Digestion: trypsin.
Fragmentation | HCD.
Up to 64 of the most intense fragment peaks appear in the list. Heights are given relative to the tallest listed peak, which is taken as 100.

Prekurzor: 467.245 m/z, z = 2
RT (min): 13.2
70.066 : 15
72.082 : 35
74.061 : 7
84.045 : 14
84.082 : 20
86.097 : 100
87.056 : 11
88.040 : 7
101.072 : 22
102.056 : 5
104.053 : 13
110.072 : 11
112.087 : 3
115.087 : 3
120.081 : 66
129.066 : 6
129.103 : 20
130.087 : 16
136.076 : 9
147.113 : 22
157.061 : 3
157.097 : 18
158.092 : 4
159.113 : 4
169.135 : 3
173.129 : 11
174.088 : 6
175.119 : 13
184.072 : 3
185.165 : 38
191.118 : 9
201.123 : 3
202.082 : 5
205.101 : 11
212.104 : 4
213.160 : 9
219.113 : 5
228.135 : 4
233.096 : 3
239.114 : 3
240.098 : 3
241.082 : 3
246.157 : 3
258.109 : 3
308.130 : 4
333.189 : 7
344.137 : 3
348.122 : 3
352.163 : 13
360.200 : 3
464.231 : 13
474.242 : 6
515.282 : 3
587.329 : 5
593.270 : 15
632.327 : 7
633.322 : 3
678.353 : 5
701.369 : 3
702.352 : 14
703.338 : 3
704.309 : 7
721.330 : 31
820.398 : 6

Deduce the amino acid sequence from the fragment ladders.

Precursor m/z = 467.245, charge = 2+, neutral mass = 932.475 Da.

y series, read from the C-terminus, starting from water plus a proton (19.018):
y1 175.119: +156.101 = R
y2 246.157: +71.038 = A
y3 333.189: +87.032 = S
y4 464.231: +131.042 = M
y5 593.270: +129.039 = E
y6 721.330: +128.060 = Q
y7 820.398: +99.068 = V
Beyond the last y ion, up to the whole peptide (MH+): 113.08 = L/I

Matched to IVQEMSAR, 932.475 Da calc. The masses do not tell L from I, so that choice is not read from the ladders.

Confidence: near certain
Assigned peaks:
* 175.119 = y(1)
* 246.157 = y(2)
* 333.189 = y(3)
* 464.231 = y(4)
* 593.270 = y(5)
* 721.330 = y(6)
* 820.398 = y(7)
* 213.160 = b(2)
* 158.092 = y(1)-NH3
* 704.309 = y(6)-NH3
* 352.163 = y(6)-H2O 2+
* 185.165 = a(2)
* 228.135 = int VQ
* 240.098 = int QE-H2O
* 258.109 = int QE
* 348.122 = int EMS
* 72.082 = Imm-V
* 84.045 = Imm-E-H2O
* 86.097 = Imm-L/I
* 101.072 = Imm-Q
* 102.056 = Imm-E
* 104.053 = Imm-M
* 112.087 = Imm-R-NH3